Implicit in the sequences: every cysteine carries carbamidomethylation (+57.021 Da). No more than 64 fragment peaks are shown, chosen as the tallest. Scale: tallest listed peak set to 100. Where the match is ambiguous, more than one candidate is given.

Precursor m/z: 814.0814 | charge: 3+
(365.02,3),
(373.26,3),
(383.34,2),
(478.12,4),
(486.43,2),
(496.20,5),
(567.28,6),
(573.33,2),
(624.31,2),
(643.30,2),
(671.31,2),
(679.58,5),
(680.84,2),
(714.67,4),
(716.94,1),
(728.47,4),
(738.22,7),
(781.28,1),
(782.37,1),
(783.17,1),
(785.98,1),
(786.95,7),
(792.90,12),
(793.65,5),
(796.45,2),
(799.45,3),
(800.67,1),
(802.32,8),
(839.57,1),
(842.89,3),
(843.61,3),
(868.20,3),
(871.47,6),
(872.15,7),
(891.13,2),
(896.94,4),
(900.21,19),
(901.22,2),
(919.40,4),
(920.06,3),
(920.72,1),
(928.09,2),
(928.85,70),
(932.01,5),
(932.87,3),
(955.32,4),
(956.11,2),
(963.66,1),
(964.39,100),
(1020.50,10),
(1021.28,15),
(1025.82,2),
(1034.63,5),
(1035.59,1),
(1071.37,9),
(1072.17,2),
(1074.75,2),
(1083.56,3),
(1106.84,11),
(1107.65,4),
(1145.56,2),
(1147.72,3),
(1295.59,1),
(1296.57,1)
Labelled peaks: 964.39 -> y21²⁺; 928.85 -> y20²⁺; 900.21 -> y19²⁺; 1106.84 -> y24²⁺; 1020.50 -> y22²⁺; 1071.37 -> y23²⁺; 871.47 -> y18²⁺; 567.28 -> b6-H2O; 496.20 -> b5-H2O; 679.58 -> y13²⁺; 1034.63 -> b23²⁺; 728.47 -> y7; 799.45 -> y8; 1083.56 -> b13; 842.89 -> y17²⁺; 373.26 -> y3; 1145.56 -> y11; 573.33 -> y11²⁺; 1295.59 -> b15; 1296.57 -> b15 M+1
Putative peptide: EVATIAGGGGGGRPDM[+15.9949]AQAGGKLPEK - 99%
Modified residues: oxidation on M16 | Molecular formula: C101H170N32O36S | Theoretical neutral mass: 2439.2176 Da | Precursor mass error: +1.9 ppm | Bond coverage: 13 of 25 | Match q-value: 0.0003 | Taxon: Acetobacterium wieringae | Measured neutral mass: 2439.222 Da

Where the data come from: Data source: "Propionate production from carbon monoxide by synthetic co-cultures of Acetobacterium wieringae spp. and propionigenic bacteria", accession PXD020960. The study's record names Acetobacterium wieringae and Anaerotignum neopropionicum DSM 3847. The study asks how a synthetic co-culture of the carboxydotrophic acetogen Acetobacterium wieringae strain JM and the propionigenic Anaerotignum neopropionicum converts carbon monoxide into propionate. Co-cultures grown on CO with acetate were sampled for proteomics at the acetogenic phase (day 4) and at later propionigenic phases (days 11 and 15); gel lanes were cut into slices and measured separately. Digestion was done with trypsin. Setup: LTQ Orbitrap, CID. The fragment scans are low resolution (about ±0.5 m/z).